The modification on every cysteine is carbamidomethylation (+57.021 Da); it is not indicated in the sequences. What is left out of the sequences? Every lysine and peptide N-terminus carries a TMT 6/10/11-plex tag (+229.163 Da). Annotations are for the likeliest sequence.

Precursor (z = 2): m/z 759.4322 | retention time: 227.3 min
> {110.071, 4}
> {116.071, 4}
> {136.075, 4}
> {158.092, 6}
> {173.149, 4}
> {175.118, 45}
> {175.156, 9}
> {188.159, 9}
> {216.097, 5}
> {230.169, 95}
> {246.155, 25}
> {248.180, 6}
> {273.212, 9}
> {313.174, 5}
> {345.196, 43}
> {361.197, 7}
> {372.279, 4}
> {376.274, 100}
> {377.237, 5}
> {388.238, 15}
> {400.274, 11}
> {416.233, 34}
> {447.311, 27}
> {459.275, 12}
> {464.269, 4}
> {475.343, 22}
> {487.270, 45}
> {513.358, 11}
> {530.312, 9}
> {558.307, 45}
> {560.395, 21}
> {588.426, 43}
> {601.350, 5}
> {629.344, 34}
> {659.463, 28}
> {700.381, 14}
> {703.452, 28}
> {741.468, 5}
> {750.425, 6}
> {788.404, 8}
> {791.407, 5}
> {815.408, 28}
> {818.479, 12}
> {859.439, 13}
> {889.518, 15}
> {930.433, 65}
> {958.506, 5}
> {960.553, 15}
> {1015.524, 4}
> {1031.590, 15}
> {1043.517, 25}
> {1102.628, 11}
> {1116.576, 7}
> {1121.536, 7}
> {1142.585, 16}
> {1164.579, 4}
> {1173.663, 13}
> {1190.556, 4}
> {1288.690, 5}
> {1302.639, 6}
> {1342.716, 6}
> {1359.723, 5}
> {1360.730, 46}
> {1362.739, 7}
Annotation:
376.27,y_1 +K
475.34,y_2 +V
588.43,y_3 +L
703.45,y_4 +D
818.48,y_5 +D
889.52,y_6 +A
960.55,y_7 +A
1031.59,y_8 +A
1102.63,y_9 +A
1173.66,y_10 +A
345.20,b_1 +D
416.23,b_2 +A
487.27,b_3 +A
558.31,b_4 +A
629.34,b_5 +A
700.38,b_6 +A
815.41,b_7 +D
930.43,b_8 +D
1043.52,b_9 +L
1142.59,b_10 +V
388.24,a_2
459.28,a_3
530.31,a_4
601.35,a_5
1015.52,a_9
750.43,prec-H2O^2
230.17,cleaved tag
Putative peptide: DAAAAADDLVK
Probability: 0.99
PTMs: only the fixed ones | Share of listed intensity explained: 67% | Cleavages seen: 10 of 10 | Protein match: Cytochrome P450 (CHLRE_01g007950v5, A0A2K3E587) | Order not shown by the fragments: none

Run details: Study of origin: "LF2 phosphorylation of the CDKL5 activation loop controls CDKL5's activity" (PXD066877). Taxonomy: Chlamydomonas reinhardtii. Sample details: method: TMT 6-plex, Q Exactive Plus. Protease used: trypsin. Fragmentation | HCD.